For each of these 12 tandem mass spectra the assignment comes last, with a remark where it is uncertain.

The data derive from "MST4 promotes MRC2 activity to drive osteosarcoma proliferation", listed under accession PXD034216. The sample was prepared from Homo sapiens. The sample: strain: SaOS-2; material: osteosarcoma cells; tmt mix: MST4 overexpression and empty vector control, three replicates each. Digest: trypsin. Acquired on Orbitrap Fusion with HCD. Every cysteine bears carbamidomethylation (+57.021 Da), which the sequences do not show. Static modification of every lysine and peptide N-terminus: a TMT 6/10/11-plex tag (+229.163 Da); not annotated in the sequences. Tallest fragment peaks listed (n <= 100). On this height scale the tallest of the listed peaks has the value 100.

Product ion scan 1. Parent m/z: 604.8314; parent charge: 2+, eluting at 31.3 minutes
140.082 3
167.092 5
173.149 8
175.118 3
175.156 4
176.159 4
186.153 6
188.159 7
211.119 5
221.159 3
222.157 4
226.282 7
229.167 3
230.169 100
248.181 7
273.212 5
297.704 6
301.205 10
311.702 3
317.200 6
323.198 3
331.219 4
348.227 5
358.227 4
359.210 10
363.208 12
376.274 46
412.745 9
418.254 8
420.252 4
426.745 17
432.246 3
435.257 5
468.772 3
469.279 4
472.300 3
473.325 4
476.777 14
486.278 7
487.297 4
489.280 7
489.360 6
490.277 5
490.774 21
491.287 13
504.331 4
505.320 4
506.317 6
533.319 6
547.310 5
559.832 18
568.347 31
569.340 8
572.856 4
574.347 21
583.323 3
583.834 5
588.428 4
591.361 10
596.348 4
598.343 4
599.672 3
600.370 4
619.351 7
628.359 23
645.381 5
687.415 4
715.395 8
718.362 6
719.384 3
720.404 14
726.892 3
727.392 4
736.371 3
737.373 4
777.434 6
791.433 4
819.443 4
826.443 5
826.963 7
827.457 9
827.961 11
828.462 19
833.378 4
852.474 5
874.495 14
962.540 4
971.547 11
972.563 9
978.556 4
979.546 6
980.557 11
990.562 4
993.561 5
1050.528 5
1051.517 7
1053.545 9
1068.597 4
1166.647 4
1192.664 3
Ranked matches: not identified

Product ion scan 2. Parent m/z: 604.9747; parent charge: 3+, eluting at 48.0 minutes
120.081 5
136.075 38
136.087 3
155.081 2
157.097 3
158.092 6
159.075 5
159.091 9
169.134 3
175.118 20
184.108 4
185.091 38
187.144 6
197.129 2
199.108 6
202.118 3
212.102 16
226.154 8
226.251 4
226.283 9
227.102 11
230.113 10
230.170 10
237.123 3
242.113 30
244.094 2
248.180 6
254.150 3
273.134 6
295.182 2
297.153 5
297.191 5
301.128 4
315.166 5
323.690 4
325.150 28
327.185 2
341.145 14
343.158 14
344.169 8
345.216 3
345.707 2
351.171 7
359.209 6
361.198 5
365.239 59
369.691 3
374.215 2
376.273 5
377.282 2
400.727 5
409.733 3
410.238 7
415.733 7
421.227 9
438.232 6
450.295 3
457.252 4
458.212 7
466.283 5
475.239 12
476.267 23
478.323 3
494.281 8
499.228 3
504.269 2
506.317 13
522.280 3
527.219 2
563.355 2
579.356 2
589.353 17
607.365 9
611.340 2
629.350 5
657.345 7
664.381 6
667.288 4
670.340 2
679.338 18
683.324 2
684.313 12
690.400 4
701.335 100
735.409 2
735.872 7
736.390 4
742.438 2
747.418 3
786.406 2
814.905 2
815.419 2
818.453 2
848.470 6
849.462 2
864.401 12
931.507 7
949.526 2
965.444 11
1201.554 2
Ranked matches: unknown

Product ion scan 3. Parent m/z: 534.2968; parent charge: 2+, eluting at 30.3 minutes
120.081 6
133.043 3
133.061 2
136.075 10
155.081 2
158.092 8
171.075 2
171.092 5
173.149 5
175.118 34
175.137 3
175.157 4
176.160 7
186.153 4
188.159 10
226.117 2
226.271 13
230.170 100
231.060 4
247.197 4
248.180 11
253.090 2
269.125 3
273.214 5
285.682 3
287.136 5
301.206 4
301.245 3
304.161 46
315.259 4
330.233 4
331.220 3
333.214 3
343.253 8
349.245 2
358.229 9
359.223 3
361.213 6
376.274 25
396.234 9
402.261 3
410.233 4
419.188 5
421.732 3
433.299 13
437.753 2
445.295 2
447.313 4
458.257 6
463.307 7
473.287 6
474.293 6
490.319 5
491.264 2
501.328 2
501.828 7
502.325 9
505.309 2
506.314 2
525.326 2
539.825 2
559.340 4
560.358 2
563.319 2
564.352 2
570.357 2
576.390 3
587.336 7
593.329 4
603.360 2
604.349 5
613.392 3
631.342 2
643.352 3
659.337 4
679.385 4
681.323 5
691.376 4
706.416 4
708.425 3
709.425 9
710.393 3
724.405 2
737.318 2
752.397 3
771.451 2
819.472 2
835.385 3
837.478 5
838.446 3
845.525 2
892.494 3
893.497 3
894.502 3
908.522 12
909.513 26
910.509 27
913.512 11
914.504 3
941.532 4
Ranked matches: no peptide assigned

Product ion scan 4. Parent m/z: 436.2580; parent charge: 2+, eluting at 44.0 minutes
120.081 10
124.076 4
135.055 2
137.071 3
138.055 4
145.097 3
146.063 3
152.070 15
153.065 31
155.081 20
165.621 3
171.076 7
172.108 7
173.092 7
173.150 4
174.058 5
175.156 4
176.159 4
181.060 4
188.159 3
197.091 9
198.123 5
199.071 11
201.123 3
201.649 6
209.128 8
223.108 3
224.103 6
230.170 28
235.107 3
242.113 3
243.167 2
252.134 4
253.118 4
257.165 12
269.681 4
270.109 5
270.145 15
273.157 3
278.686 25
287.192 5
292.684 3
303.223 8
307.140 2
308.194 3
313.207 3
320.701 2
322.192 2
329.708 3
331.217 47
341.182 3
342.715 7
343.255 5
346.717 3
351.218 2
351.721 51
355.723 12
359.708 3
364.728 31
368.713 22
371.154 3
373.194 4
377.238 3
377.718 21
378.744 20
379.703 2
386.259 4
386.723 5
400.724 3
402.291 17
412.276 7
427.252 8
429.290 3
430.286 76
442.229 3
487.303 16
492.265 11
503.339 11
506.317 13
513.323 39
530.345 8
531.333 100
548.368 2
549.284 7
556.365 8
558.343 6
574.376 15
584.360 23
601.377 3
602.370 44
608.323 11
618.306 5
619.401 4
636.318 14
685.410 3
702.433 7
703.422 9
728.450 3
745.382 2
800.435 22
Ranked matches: no peptide assigned

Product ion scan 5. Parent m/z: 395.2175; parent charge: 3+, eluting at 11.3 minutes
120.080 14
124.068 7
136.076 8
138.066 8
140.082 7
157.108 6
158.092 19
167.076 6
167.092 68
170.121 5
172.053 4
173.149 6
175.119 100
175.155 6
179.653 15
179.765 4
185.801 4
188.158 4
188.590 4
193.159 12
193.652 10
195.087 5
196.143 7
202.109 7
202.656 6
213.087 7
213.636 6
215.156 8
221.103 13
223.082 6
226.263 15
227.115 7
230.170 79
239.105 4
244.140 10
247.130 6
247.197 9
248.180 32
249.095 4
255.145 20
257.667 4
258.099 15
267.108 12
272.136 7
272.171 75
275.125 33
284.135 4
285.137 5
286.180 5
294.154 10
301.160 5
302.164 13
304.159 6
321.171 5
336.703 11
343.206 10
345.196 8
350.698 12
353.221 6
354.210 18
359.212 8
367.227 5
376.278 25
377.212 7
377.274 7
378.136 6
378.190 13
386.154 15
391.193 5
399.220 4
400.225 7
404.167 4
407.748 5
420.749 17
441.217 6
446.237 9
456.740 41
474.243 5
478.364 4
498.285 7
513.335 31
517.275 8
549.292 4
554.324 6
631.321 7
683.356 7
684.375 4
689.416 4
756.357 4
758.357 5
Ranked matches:
1. QRGEPDPR (prob. 0.75)
Marked peaks: 157.108 [y1-18], 158.092 [y1-17], 175.119 [y1], 230.170 [whole tag], 255.145 [y2-17], 257.667 [b2^2], 272.171 [y2], 286.180 [b3^2], 350.698 [b4^2], 399.220 [b5^2], 456.740 [b6^2], 554.324 [b3-17], 683.356 [b4-17]

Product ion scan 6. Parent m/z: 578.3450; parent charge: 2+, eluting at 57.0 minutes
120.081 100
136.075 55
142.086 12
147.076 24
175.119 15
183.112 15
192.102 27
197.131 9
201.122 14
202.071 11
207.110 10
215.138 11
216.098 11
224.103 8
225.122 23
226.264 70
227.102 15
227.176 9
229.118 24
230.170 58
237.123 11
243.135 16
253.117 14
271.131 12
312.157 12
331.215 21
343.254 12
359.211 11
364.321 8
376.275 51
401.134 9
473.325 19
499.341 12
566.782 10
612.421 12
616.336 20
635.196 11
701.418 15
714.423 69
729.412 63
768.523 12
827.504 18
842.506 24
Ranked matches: unidentified

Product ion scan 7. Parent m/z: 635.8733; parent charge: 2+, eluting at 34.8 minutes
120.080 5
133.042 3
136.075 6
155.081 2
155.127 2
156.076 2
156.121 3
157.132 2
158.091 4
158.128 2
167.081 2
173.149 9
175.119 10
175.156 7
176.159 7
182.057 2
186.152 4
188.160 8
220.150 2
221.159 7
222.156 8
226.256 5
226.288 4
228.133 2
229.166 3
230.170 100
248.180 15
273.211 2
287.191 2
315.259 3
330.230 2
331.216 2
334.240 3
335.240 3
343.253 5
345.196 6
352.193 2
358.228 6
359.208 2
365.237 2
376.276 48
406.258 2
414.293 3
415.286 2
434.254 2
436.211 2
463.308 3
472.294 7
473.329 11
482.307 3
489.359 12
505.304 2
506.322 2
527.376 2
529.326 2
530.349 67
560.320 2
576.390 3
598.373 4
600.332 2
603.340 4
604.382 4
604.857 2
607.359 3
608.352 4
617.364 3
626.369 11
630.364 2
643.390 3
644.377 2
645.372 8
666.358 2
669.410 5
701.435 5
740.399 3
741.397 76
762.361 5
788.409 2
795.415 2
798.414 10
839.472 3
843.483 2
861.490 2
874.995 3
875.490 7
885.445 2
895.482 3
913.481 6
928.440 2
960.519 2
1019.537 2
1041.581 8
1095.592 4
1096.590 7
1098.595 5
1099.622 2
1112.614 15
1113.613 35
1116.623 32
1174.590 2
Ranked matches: unknown

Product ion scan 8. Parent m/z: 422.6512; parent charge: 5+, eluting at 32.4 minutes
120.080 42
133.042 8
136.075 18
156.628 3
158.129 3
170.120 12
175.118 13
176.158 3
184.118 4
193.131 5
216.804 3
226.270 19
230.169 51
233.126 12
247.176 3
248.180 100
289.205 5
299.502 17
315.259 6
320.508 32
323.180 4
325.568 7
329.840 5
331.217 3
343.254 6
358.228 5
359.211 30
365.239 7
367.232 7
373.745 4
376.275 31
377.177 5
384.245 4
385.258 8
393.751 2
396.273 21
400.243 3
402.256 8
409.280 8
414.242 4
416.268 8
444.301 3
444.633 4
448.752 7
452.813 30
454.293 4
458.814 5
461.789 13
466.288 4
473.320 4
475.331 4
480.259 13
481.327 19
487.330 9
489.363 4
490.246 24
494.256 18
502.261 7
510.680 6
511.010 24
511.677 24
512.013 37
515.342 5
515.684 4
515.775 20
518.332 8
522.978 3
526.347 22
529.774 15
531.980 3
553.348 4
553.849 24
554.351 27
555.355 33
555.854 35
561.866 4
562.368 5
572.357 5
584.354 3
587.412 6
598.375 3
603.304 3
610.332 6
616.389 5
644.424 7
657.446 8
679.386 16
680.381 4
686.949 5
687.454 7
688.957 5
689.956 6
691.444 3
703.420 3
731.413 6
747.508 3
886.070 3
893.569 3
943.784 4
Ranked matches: none found

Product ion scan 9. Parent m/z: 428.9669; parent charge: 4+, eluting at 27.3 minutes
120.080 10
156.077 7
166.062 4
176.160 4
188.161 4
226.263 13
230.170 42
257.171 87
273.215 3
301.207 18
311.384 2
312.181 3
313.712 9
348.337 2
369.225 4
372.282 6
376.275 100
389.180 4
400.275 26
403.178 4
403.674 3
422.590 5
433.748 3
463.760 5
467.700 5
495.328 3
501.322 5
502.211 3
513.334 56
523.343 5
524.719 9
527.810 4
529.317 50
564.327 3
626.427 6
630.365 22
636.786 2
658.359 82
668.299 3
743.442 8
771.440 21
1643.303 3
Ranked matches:
1. YCDHENAAFK (prob. 0.95)
Modified residues: only the fixed ones
Share of listed intensity explained: 27%
Bonds covered: 5 of 9
Marked peaks: 120.080 [imm F], 230.170 [whole tag], 376.275 [y1], 403.178 [b4^2], 467.700 [b5^2], 523.343 [y2], 524.719 [b6^2]

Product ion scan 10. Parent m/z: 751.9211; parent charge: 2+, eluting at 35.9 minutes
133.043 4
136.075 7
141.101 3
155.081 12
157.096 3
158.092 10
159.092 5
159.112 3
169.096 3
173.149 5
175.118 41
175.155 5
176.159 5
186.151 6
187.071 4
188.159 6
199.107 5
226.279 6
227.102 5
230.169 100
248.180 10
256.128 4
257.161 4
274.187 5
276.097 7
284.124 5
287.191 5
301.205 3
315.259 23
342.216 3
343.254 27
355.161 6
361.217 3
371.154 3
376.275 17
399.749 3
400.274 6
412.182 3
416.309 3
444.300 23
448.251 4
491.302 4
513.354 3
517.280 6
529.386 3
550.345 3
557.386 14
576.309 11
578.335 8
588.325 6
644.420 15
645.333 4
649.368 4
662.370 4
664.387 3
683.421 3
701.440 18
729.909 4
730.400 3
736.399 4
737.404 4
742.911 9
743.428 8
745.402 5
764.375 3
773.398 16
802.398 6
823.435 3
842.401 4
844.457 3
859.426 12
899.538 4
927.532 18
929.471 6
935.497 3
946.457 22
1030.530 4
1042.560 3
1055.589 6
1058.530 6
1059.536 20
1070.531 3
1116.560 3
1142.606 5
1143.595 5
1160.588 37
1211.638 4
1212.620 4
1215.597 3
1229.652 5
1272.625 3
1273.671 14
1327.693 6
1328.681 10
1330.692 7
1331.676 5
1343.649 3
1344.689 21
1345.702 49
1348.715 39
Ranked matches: unassigned

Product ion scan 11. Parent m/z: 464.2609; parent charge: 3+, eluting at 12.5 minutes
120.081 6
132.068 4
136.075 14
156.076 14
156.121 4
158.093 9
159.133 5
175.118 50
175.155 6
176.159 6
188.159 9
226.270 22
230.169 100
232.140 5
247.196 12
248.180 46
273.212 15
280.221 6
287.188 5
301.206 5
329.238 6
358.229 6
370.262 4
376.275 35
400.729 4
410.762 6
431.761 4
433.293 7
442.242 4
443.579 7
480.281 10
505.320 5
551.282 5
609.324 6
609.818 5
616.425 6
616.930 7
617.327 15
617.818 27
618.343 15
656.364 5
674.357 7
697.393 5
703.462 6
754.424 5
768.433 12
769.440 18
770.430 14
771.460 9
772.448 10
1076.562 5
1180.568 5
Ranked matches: not identified

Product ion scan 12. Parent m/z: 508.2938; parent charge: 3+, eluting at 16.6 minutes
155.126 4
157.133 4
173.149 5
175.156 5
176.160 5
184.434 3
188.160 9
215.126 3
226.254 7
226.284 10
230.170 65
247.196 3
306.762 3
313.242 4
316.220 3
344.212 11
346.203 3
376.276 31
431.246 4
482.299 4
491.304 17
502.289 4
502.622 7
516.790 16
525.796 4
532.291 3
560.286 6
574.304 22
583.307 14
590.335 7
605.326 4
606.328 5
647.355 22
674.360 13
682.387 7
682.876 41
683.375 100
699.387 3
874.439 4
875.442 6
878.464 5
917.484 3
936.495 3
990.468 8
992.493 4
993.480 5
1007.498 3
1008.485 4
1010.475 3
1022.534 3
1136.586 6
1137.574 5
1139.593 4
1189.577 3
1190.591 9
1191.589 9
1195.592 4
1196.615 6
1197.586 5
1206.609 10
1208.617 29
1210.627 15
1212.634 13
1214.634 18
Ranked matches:
1. NSEKDDK (prob. 0.90)
Modified residues: only the fixed ones
Share of listed intensity explained: 31%
Bonds covered: 6 of 6
Protein: Peptidyl-prolyl cis-trans isomerase G (PPIG, Q13427)
Marked peaks: 230.170 [whole tag], 316.220 [a1], 344.212 [b1], 376.276 [y1], 431.246 [b2], 482.299 [y4^2], 491.304 [y2], 502.289 [parent-18^3], 502.622 [parent-17^3], 516.790 [b5^2], 532.291 [a3], 560.286 [b3], 574.304 [b6^2], 590.335 [y6^2], 606.328 [y3]